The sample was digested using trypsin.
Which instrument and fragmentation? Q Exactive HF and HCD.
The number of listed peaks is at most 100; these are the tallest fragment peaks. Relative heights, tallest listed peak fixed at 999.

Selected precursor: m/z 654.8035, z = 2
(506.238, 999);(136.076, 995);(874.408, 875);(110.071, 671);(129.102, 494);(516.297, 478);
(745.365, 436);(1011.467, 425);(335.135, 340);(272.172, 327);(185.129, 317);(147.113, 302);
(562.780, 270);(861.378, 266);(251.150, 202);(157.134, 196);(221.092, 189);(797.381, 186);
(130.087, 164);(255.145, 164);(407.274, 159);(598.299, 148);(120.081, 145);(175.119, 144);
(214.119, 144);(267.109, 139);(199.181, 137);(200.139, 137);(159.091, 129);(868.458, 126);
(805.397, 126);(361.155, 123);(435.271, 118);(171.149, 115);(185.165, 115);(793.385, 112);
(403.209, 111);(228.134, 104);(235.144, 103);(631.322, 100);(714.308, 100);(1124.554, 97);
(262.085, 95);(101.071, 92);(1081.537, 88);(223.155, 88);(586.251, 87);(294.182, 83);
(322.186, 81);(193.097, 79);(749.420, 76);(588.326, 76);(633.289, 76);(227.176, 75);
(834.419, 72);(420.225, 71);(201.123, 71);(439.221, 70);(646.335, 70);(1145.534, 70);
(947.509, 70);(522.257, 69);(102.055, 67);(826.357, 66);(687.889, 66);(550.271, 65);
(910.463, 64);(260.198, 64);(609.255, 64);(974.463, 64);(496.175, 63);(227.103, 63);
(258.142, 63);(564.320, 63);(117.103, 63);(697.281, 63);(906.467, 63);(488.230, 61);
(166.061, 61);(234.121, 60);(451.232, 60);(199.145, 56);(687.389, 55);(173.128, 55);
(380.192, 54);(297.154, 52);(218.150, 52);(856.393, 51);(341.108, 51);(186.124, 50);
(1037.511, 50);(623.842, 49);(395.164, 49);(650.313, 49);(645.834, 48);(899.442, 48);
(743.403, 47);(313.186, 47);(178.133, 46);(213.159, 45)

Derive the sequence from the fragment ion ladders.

For precursor m/z 654.8035 and charge 2+: neutral mass 1307.592 Da.

In the y series, reading runs from the C-terminus and begins at water plus a proton (19.018):
y1 147.113: +128.095 = K
y3 439.221: +292.108 = a mass that would fit E + Y
y4 586.251: +147.030 = M(+15.99)
y5 714.308: +128.057 = Q
y6 861.378: +147.070 = F
y7 974.463: +113.085 = L/I
y9 1145.534: +171.071 = a mass that would fit G + N
Gap between the last y ion and the whole peptide (MH+): 163.07 = Y

b series | from N-terminus | start H+ (1.007):
b2 221.092: +220.085 = a mass that would fit G + Y
b3 335.135: +114.043 = N

The complement of y 1145.534 lies 57.02 from b 221.092: G

Partial sequence: YGNLFQM(ox)[gap 292.108]K. Read L as L or I.

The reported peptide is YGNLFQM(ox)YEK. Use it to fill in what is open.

292.108 Da is YE, whose residues add up to 292.106.
The peptide's calculated mass is 1307.586 Da.

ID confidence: secure
Peak labels:
147.113  y(1)
439.221  y(3)
586.251  y(4)
714.308  y(5)
861.378  y(6)
974.463  y(7)
1145.534  y(9)
221.092  b(2)
335.135  b(3)
129.102  y(1)-H2O
130.087  y(1)-NH3
258.142  y(2)-H2O
522.257  y(4)-CH4SO
650.313  y(5)-CH4SO
697.281  y(5)-NH3
797.381  y(6)-CH4SO
910.463  y(7)-CH4SO
1081.537  y(9)-CH4SO
193.097  a(2)
101.071  imm. Q
102.055  imm. E
120.081  imm. F
136.076  imm. Y